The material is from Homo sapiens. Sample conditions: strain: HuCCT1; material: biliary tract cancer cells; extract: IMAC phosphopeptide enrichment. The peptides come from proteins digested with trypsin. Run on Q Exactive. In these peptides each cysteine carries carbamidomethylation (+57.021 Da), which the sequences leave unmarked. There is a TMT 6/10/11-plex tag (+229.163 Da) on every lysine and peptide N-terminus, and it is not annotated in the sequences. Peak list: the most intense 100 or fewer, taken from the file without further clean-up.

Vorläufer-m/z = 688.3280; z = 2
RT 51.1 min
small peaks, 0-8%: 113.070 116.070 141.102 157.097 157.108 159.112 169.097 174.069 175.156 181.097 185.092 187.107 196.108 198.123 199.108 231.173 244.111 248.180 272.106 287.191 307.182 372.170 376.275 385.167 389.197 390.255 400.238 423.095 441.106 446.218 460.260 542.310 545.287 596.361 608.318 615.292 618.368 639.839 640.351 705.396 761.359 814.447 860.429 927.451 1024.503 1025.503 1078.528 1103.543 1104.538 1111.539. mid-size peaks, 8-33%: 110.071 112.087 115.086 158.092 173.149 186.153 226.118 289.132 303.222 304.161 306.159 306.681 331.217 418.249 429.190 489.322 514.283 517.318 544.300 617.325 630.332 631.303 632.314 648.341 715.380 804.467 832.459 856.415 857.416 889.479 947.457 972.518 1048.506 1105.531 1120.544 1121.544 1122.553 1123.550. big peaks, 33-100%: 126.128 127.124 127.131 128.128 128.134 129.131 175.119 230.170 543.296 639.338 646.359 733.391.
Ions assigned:
175.119,y1
306.159,y2
331.217,b1
418.249,b2
517.318,b3
646.359,b4
733.391,b5
832.459,b6
889.479,b7
157.108,y1-H2O
158.092,y1-NH3
289.132,y2-NH3
389.197,y3-H3PO4
446.218,y4-H3PO4
545.287,y5-H3PO4
632.314,y6-H3PO4
761.359,y7-H3PO4
860.429,y8-H3PO4
947.457,y9-H3PO4
400.238,b2-H2O
715.380,b5-H2O
814.447,b6-H2O
972.518,b8-H3PO4
303.222,a1
390.255,a2
489.322,a3
618.368,a4
705.396,a5
804.467,a6
639.338,precursor-H3PO4(2+)
157.097,internal VG
159.112,internal SV-CO
169.097,internal SV-H2O
187.107,internal SV
112.087,immonium R-NH3
230.170,cleaved tag
126.128,reporter ion
127.124,reporter ion
127.131,reporter ion
128.128,reporter ion
128.134,reporter ion
129.131,reporter ion
231.173,cleaved tag 13C
639.839,precursor-H3PO4(2+) 13C
Best candidate: TSVESVGT[+79.9663]MR - secure, 99%
PTMs: phosphorylation on T8
Chemical formula: C50[13C]4H96N14[15N]O22PS
Calculated monoisotopic mass: 1374.6417 Da
Precursor mass error: -0.2 ppm
Bond coverage: 9 of 9